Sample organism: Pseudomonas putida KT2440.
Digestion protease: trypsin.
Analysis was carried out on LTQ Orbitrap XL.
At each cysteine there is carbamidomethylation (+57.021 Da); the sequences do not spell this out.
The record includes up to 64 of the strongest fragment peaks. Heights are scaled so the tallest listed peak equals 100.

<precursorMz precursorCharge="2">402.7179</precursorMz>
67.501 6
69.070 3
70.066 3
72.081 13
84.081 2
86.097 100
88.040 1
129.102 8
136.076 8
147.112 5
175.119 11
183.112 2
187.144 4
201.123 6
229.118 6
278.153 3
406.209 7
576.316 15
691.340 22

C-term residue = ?
Lysine, i.e. K.

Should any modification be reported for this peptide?
Negative.

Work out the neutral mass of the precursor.
803.421 Da, from (m/z − 1.00728) × 2.

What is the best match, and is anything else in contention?
IDGIGAMK - 0.99

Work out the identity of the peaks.
imm L/I at 86.097 | y7 at 691.340 | y6 at 576.316 | y1-H2O at 129.102 | y4 at 406.209 | a2 at 201.123 | b2 at 229.118 | y1 at 147.112 | y2 at 278.153 | imm K-NH3 at 84.081 | imm D at 88.040

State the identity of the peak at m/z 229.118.
It is b2 at m/z 229.118: the first 2 residues (ID), charge 1+.

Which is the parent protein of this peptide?
Protein YjdM (yjdM, Q88Q12), residues 97 to 104.